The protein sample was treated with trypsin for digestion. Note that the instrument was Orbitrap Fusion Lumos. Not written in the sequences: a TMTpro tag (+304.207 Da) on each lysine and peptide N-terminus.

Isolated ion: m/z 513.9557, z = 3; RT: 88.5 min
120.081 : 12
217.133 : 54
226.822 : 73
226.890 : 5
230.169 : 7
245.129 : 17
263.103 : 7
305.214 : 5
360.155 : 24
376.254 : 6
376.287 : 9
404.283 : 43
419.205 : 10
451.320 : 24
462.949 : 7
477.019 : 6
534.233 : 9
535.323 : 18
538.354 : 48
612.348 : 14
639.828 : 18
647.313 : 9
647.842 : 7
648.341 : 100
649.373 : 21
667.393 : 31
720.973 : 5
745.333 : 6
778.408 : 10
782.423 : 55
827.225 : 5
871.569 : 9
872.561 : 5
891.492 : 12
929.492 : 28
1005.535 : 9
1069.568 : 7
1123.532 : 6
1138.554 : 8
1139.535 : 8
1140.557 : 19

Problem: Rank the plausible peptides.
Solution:
- VMNLDRFDLL - 0.99

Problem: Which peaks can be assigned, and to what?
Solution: F immonium (120.081), whole tag (305.214), a1 (376.287), b1 (404.283), internal-DRF (419.205), internal-DRFD (534.233), b2 (535.323), b8-17^2 (639.828), b8^2 (648.341), y6 (778.408), y7 (891.492), y8 (1005.535)

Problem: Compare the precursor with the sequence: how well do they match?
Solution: The calculated m/z is 513.9557, so the error is +0.1 ppm.

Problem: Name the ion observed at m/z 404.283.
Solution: The peak at m/z 404.283 comes from b1, that is, the first residue (V), charge 1+.

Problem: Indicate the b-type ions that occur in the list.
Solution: b1, b2 and b8.